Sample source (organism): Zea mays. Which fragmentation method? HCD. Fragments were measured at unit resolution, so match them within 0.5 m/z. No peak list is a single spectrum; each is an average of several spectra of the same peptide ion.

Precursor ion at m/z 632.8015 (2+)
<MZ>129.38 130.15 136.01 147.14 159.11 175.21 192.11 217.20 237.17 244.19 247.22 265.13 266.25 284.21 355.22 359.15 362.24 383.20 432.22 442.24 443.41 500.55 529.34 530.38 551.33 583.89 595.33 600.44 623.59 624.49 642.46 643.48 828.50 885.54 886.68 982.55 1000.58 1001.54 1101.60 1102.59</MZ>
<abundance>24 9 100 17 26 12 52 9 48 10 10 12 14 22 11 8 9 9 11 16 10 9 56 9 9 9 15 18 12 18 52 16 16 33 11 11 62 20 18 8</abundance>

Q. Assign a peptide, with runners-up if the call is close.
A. YTDGWLSSAHK
ID confidence: 99%

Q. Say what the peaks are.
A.
147.14,y1
284.21,y2
355.22,y3
442.24,y4
529.34,y5
642.46,y6
828.50,y7
885.54,y8
1000.58,y9
1101.60,y10
551.33,y10^2+
265.13,b2
266.25,y2-H2O
982.55,y9-H2O
247.22,b2-H2O
362.24,b3-H2O
237.17,a2
595.33,a5
159.11,imm W
530.38,y5 M+1
643.48,y6 M+1
886.68,y8 M+1
1001.54,y9 M+1
1102.59,y10 M+1

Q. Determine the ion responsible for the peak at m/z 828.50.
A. m/z 828.50 is due to y7, that is, the last 7 residues (WLSSAHK), charge 1+.

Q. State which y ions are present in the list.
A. y1, y2, y3, y4, y5, y6, y7, y8, y9 and y10.

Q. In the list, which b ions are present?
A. b2.